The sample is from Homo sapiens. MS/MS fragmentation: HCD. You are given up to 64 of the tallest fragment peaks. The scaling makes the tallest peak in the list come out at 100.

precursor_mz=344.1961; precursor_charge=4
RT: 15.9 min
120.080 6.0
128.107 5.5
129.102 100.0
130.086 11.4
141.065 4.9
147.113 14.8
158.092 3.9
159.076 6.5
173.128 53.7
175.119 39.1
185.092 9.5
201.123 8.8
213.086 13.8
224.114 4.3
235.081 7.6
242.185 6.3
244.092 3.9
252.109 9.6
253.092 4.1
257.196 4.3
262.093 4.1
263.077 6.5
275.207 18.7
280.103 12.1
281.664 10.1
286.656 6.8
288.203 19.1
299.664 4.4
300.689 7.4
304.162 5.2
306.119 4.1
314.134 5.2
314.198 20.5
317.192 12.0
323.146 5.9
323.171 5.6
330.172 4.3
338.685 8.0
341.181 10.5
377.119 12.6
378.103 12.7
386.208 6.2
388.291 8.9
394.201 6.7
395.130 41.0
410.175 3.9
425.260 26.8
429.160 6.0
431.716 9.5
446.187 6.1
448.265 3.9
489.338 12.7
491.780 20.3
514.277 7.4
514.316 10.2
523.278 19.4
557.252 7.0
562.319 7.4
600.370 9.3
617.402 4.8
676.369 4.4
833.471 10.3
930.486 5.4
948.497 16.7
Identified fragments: 147.113 [y1 +K], 275.207 [y2 +K], 388.291 [y3 +L], 489.338 [y4 +T], 617.402 [y5 +Q], 833.471 [y7 +TD], 948.497 [y8 +D], 523.278 [y9 2+ +P], 201.123 [b2 +SI], 129.102 [y1-H2O], 130.086 [y1-NH3], 257.196 [y2-H2O], 600.370 [y5-NH3], 300.689 [y5-NH3 2+], 930.486 [y8-H2O], 514.277 [y9-H2O 2+], 173.128 [a2], 314.134 [PDT internal], 341.181 [KPD internal], 429.160 [PDTD internal], 446.187 [TDQT internal]
Peptide call: SIKPDTDQTLKK
ID confidence: confident, 99%
Mods: none; Chemical formula: C59H104N16O21; Calculated mass: 1372.7562 Da; Error: -0.7 ppm; Cleavages seen: 9 of 11; Protein: Zinc finger protein ubi-d4 (DPF2, Q92785); Location: 97-108